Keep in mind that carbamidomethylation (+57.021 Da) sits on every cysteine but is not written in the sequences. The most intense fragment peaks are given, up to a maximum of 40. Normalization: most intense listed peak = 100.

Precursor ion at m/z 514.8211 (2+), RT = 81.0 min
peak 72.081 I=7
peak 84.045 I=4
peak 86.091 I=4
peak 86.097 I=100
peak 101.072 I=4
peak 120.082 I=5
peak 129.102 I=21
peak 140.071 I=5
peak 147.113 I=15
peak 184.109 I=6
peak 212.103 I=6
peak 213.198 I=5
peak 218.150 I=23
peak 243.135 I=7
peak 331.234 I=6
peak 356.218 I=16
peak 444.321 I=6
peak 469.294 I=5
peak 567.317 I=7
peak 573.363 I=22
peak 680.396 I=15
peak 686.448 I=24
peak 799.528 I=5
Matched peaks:
* 84.045 = E-H2O immonium
* 86.097 = L/I immonium
* 101.072 = a1
* 129.102 = y1-H2O
* 147.113 = y1
* 212.103 = b2-H2O
* 218.150 = y2
* 243.135 = internal-LE
* 331.234 = y3
* 356.218 = internal-ILE
* 444.321 = y4
* 567.317 = b5-H2O
* 573.363 = y5
* 680.396 = b6-H2O
* 686.448 = y6
* 799.528 = y7
Top hit: QTILELIAK
Certainty: 99%
Competing matches: none
Mods: none
Elemental formula: C47H85N11O14
Calculated mass: 1027.6277 Da
Matched intensity: 88%
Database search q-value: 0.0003
Order not fixed by the main ion series: Q1-T2

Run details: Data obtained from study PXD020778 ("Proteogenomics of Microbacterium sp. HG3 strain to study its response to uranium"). Source organism: Microbacterium sp. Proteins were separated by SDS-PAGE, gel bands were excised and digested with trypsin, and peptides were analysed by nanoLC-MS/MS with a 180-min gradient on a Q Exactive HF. Sample details: strain: HG3. Protease: trypsin. The instrument in this experiment was Q Exactive HF.